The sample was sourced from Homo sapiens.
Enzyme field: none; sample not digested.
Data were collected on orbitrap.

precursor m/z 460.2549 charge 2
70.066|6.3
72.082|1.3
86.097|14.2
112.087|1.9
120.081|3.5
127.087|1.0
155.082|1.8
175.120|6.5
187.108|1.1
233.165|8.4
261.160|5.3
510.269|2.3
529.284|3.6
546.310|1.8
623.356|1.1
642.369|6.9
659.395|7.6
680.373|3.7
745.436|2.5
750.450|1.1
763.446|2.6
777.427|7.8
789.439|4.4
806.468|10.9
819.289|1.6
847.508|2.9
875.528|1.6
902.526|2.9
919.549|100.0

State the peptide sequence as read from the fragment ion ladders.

A neutral mass of 918.495 Da follows from the precursor at m/z 460.2549 with charge 2+.

The y ladder begins at 19.018 (water plus a proton) and is read from the C-terminus:
y1 175.120: +156.102 = R
y 510.269: +335.149 = an unread stretch
y 623.356: +113.087 = L/I
y 680.373: +57.017 = G
y 777.427: +97.054 = P
Remainder from the last y ion to MH+: 142.08 = tentatively A + A

Partial sequence: <142.08>PGL<335.149>R. L stands for leucine or isoleucine, which have the same mass.

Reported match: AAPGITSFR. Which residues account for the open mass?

142.08 Da is AA, whose residues add up to 142.074.
335.149 Da is TSF, whose residues add up to 335.148.
Its calculated mass is 918.492 Da, and the precursor gives 918.495.

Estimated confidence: firm
Labelled peaks: 175.120: y1 | 510.269: y4 | 623.356: y5 | 680.373: y6 | 777.427: y7 | 70.066: immonium P | 86.097: immonium L/I | 112.087: immonium R-NH3 | 120.081: immonium F